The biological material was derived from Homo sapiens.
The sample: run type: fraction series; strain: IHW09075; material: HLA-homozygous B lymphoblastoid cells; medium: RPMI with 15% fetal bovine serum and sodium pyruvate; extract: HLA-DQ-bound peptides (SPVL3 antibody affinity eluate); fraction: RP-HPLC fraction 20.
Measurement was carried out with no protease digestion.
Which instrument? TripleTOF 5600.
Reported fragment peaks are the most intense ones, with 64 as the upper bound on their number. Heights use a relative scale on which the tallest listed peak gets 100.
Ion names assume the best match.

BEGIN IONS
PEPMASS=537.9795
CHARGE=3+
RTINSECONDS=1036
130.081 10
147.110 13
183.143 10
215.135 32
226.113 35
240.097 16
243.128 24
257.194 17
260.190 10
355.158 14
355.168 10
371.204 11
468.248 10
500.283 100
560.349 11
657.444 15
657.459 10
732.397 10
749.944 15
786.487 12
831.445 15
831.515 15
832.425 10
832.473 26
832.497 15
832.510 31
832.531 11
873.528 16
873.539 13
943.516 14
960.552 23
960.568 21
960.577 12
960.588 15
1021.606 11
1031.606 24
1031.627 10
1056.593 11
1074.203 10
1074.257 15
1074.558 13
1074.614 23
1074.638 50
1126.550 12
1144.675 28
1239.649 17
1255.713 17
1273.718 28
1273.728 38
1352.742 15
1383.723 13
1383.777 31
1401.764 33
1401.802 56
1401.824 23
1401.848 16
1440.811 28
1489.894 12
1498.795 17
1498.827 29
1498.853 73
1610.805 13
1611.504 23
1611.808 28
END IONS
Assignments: y1 147.110, a2 183.143, y2 260.190, int. PQE 355.168, b4 468.248, y13 3+ 500.283, y5 657.444, y13 2+ 749.944, y6 786.487, y7 873.528, y8-NH3 943.516, y8 960.552, y9 1031.606, y10 1144.675, b11 1239.649, y11-H2O 1255.713, y11 1273.718, b12 1352.742, y12-H2O 1383.777, y12 1401.764, y13 1498.827
Best hit: LPQELASSEQRILK
Assignment confidence: very high, 99%
Modifications: none | Elemental formula: C70H122N20O23 | Monoisotopic mass: 1610.8992 Da | Precursor mass error: +10.8 ppm | Share of listed intensity explained: 35% | Bond coverage: 12 of 13 | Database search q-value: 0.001 | Protein match: Zinc transporter ZIP1 (SLC39A1, Q9NY26) | Residues: 292-305 | Stretches of unproven order: Q10-R11